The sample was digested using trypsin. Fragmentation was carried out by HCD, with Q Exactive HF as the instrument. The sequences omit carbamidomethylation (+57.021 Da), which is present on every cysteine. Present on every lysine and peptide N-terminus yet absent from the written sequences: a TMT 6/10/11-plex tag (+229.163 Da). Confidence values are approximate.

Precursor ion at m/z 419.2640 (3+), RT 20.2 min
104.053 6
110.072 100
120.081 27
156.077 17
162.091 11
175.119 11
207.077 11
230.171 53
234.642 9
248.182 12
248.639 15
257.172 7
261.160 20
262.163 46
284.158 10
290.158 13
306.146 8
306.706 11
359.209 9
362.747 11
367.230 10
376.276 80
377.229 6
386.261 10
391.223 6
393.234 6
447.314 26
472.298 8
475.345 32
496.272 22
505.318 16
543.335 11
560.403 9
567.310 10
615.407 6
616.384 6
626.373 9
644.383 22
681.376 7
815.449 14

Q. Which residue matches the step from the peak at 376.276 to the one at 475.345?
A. Observed 99.069, residue mass 99.068, matched to valine (V).

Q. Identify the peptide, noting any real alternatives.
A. IEATHVK
ID confidence: very strong

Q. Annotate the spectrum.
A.
ion	m/z
imm(H)	110.072
intact tag	230.171
y3++	306.706
y1	376.276
b5++	391.223
b2	472.298
y2	475.345
b3	543.335
a4	616.384
b4-H2O	626.373
b4	644.383

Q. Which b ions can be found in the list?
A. b2, b3, b4 and b5.

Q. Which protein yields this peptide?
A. polynucleotide adenylyltransferase (Papolg, A6JQ80), residues 482 to 488.

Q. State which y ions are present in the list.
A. y1, y2 and y3.